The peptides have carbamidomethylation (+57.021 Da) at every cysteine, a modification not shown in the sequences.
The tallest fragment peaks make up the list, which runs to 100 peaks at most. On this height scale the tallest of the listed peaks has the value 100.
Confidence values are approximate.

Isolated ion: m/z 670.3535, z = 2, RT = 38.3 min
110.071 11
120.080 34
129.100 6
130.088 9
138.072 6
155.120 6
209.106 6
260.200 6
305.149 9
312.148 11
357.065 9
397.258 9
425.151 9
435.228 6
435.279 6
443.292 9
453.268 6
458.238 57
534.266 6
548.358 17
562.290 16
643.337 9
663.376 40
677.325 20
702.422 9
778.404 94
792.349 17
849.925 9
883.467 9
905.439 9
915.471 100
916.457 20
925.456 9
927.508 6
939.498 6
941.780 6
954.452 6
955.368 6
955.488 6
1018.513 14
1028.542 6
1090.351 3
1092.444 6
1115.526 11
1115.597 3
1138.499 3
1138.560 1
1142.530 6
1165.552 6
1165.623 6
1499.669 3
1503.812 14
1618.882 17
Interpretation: (-17.03)-QSIIHDDLLFR (prob. 99%)
Formula: C61H94N16O18
Precursor error: -0.6 ppm
Observed mass: 1338.692 Da
Order not shown by the fragments: Q1-I3, F10-R11
Fragment ions:
- 110.07: H immonium
- 120.08: F immonium
- 435.28: y3
- 458.24: y7²⁺
- 548.36: y4
- 562.29: b5
- 663.38: y5
- 677.33: b6
- 778.40: y6
- 792.35: b7
- 905.44: b8
- 915.47: y7
- 1018.51: b9
- 1028.54: y8

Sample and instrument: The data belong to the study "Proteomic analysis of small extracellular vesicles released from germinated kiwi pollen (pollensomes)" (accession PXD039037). The sample was prepared from Actinidia chinensis. Sample details: material: extracellular vesicles from pollen; treatment: germinated pollen; medium: germination medium (10% sucrose, boric acid, calcium nitrate). The digesting enzyme was trypsin. For these measurements the instrument was TripleTOF 6600.